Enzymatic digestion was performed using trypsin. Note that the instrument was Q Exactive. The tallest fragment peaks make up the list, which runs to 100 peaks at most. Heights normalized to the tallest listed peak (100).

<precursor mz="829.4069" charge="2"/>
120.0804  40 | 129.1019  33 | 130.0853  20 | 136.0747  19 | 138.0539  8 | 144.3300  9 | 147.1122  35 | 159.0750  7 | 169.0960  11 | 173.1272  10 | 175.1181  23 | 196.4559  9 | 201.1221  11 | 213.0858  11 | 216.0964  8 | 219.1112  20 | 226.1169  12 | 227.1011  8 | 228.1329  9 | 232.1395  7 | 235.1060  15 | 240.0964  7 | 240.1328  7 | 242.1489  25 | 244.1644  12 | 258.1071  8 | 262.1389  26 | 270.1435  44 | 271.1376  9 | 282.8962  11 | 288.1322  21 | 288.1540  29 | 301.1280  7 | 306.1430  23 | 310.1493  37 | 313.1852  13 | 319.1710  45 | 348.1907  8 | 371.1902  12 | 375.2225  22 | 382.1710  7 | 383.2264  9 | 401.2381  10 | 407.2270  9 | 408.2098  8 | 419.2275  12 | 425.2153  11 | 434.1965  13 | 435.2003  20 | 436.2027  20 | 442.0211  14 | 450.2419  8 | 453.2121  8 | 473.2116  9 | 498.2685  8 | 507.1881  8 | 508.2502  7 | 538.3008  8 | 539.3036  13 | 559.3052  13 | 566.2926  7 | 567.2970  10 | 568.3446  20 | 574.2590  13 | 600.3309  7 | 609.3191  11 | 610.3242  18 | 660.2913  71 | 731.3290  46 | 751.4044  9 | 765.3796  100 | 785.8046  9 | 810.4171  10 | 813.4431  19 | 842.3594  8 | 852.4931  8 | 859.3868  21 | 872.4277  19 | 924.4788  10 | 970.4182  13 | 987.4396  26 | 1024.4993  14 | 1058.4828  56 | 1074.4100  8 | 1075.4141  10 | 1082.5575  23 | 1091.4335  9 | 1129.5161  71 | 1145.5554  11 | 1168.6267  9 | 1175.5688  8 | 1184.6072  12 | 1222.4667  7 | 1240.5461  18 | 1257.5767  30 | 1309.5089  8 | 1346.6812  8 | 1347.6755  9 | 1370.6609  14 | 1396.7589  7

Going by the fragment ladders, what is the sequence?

Precursor m/z 829.4069 at 2+ works out to 1656.799 Da neutral mass.

Beginning at water plus a proton (19.018), read the y ions from the C-terminus:
y1 175.1181: +156.1003 = R
y2 232.1395: +57.0214 = G
y3 319.1710: +87.0315 = S
y4 434.1965: +115.0255 = D
y6 660.2913: +226.0948 = a mass that would fit E + P
y7 731.3290: +71.0377 = A
y8 859.3868: +128.0578 = Q
y9 987.4396: +128.0528 = Q
y10 1058.4828: +71.0432 = A
y11 1129.5161: +71.0333 = A
y12 1257.5767: +128.0606 = Q
y13 1370.6609: +113.0842 = L/I
Going from the last y ion to the whole peptide (MH+): 287.15 = a mass that would fit M + R, or T + W

b series (read from the N-terminus; start 1.007, a proton):
b ion 288.1540: +287.1467 = a mass that would fit M + R, or T + W
b ion 401.2381: +113.0841 = L/I
b ion 600.3309: +199.0928 = a mass that would fit A + Q

Sequence with mass gaps: {287.1467}LQAAQQA{226.0948}DSGR. Mass does not tell L from I, so L stands for either.

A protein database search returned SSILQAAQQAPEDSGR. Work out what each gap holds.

SSI weighs 287.148, for the gap of 287.1467.
PE weighs 226.095, for the gap of 226.0948.
The whole peptide comes to 1656.807 Da, against 1656.799 measured.

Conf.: high, 99%
Matched peaks: 1129.52 = y11+, 660.29 = y6+, 1058.48 = y10+, 731.33 = y7+, 319.17 = y3+, 270.14 = b3-H2O+, 1257.58 = y12+, 288.15 = b3+, 987.44 = y9+, 175.12 = y1+, 859.39 = y8+, 1240.55 = y12-NH3+, 1370.66 = y13+, 313.19 = int LQA, 970.42 = y9-NH3+, 434.20 = y4+, 425.22 = int QQAP, 401.24 = b4+, 383.23 = b4-H2O+, 271.14 = int QAA, 842.36 = y8-NH3+, 600.33 = b6+, 232.14 = y2+